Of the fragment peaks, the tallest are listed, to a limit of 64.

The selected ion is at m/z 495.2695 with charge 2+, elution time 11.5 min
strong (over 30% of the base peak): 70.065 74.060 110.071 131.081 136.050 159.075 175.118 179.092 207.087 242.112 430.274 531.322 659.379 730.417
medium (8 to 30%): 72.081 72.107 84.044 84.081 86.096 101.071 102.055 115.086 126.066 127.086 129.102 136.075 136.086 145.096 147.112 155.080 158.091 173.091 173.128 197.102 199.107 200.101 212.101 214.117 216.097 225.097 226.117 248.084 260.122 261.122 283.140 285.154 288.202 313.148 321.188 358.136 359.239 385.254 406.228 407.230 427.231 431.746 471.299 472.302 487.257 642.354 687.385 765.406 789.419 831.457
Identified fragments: 175.118 -> y1 +R, 288.202 -> y2 +L, 359.239 -> y3 +A, 430.274 -> y4 +A, 531.322 -> y5 +T, 659.379 -> y6 +Q, 730.417 -> y7 +A, 831.457 -> y8 +T, 159.075 -> b2 +TG, 260.122 -> b3 +T, 158.091 -> y1-NH3, 642.354 -> y6-NH3, 321.188 -> y6-H2O 2+, 407.230 -> y8-H2O 2+, 242.112 -> b3-H2O, 313.148 -> b4-H2O, 74.060 -> a1, 131.081 -> a2, 145.096 -> TA-CO internal, 155.080 -> TA-H2O internal, 173.091 -> TA internal, 200.101 -> AQ internal, 84.044 -> Imm-Q-NH3, 86.096 -> Imm-L/I, 101.071 -> Imm-Q
Candidate: TGTAQTAALR (confidence 99%)
Matched intensity: 48% | Cleavages seen: 8 of 9 | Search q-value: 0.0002 | Species: Nitrospira moscoviensis

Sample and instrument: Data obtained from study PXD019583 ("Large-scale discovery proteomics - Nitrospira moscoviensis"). The sample was prepared from Nitrospira moscoviensis. Proteins were cut into peptides with trypsin. Instrument = Q Exactive.